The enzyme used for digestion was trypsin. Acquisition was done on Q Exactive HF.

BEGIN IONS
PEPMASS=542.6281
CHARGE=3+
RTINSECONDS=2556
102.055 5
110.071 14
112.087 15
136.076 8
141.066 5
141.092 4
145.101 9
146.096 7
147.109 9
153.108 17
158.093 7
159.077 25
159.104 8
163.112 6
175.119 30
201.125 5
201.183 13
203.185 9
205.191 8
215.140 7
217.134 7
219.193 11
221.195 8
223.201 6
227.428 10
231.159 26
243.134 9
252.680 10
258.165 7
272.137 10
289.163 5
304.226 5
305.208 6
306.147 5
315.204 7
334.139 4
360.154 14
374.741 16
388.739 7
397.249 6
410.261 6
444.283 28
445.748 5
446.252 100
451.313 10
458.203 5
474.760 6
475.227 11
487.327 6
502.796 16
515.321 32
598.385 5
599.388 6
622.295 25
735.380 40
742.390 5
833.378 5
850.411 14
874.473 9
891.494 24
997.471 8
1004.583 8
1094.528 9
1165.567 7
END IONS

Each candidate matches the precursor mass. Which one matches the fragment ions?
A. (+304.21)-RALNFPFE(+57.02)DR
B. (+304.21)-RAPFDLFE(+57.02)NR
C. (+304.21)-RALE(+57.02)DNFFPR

B, that is, (+304.21)-RAPFDLFE(+57.02)NR. b and y ions matched: 4 for A, 16 for B and 4 for C.

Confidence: highly likely, 90%
Assigned peaks: 446.252: b5^2+ | 735.380: y5 | 515.321: b2-17 | 175.119: y1 | 231.159: b1^2+ | 622.295: y4 | 891.494: b5 | 502.796: b6^2+ | 112.087: immonium R-17 | 850.411: y6 | 360.154: internal PFD | 475.227: y3 | 272.137: y2-17 | 874.473: b5-17 | 1094.528: y8 | 1004.583: b6 | 997.471: y7 | 258.165: b2-17^2+ | 388.739: b4^2+ | 158.093: y1-17 | 1165.567: y9 | 315.204: b3^2+ | 458.203: y3-17 | 306.147: internal FE(+57.02)-28 | 289.163: y2 | 833.378: y6-17 | 334.139: internal FE(+57.02)